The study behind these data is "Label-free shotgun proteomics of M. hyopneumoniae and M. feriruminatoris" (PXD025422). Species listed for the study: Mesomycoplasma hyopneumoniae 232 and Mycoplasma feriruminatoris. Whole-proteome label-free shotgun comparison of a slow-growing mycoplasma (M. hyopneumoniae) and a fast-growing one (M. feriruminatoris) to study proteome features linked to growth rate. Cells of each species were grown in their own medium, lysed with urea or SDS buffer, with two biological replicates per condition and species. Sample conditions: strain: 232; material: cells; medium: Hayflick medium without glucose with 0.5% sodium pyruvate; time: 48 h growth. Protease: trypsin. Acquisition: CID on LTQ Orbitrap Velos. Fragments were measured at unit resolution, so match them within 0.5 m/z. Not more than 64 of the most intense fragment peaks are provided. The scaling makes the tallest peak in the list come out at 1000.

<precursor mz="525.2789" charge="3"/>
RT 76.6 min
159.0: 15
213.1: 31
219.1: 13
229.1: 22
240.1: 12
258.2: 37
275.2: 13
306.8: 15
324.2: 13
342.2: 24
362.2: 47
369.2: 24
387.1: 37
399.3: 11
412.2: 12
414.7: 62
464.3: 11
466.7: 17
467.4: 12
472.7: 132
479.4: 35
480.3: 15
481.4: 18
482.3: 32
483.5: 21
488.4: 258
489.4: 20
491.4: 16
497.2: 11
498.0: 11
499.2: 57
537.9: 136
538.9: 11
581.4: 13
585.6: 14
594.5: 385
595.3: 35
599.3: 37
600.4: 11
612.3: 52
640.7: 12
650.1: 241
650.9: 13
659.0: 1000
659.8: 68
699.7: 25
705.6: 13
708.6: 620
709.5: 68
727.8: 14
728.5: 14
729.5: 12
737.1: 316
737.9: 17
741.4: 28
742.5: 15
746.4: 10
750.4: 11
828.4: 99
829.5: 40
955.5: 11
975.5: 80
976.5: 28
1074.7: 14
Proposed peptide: TGVELVFSELHSGAK
Assignment confidence: 99%
Modifications: none
Calculated mass: 1572.8148 Da
Error: +0.1 ppm
Matched intensity: 83%
Bond coverage: 11 of 14
Protein: DNA topoisomerase (ATP-hydrolyzing) (parE, Q602B5)
Position in protein: 86-100
Organism: Mesomycoplasma hyopneumoniae
Measured neutral mass: 1572.815 Da
Identified fragments:
y4+	362.2
b4-H2O+	369.2
b4+	387.1
y8++	414.7
y13+++ or b9-H2O++	472.7
y9-H2O++	479.4
y9++	488.4
y5+	499.2
y10++	537.9
y11++	594.5
b6+	599.3
b6+ M+1	600.4
y6+	612.3
y12-H2O++ or b12++	650.1
y12++	659.0
y13++	708.6
y14++	737.1
y7+	741.4
y7+ M+1	742.5
b7+	746.4
y8+	828.4
y8+ M+1	829.5
y9+	975.5
y9+ M+1	976.5